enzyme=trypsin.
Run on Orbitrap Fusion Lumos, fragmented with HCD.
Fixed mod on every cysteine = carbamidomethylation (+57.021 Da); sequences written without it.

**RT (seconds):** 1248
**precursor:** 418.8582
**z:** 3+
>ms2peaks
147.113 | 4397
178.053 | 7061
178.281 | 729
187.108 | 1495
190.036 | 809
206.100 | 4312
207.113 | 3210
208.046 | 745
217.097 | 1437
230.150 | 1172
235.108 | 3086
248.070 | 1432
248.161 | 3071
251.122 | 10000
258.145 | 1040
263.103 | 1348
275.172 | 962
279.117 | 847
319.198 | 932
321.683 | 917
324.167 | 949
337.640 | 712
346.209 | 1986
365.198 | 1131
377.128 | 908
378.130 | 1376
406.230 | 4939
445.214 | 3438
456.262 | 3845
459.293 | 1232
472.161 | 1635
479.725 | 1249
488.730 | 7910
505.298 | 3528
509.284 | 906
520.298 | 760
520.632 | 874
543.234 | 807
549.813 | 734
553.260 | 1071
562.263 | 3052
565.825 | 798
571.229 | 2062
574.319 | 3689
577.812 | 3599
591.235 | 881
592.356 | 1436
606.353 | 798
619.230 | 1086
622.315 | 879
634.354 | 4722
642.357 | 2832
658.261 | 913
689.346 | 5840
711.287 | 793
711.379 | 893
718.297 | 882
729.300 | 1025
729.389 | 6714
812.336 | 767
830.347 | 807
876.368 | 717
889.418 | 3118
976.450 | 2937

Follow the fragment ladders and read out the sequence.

Precursor: m/z 418.8582; charge: 3+; neutral mass: 1253.553 Da.

y ladder (C-terminus first), start = water + proton (19.018):
y1 147.113: +128.095 = K
y2 248.161: +101.048 = T
y3 319.198: +71.037 = A
y4 406.230: +87.032 = S
y5 505.298: +99.068 = V
y6 642.357: +137.059 = H
y7 729.389: +87.032 = S
y8 889.418: +160.029 = C(+57.02)
y9 976.450: +87.032 = S
Mass difference, last y ion to MH+: 278.11 = a gap, perhaps D + Y, or F + M

The steps fix (278.11 Da)SCSHVSATK, where a mass stands for residues that they leave open.

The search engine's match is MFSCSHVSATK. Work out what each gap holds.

278.11 Da is MF, whose residues add up to 278.109.
Peptide mass: 1253.553 Da (calculated).

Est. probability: 99%
Assigned peaks: {"147.113": "y1", "187.108": "int VS", "207.113": "int FS-CO", "217.097": "int FS-H2O", "230.150": "y2-H2O", "235.108": "int FS", "248.070": "int SC", "248.161": "y2", "251.122": "a2", "258.145": "int VSA", "279.117": "b2", "319.198": "y3", "321.683": "y6++", "324.167": "int SHV", "365.198": "y7++", "406.230": "y4", "445.214": "y8++", "472.161": "int SCSH", "479.725": "y9-H2O++", "488.730": "y9++", "505.298": "y5", "553.260": "y10-H2O++", "562.263": "y10++", "642.357": "y6", "711.379": "y7-H2O", "729.389": "y7", "889.418": "y8", "976.450": "y9"}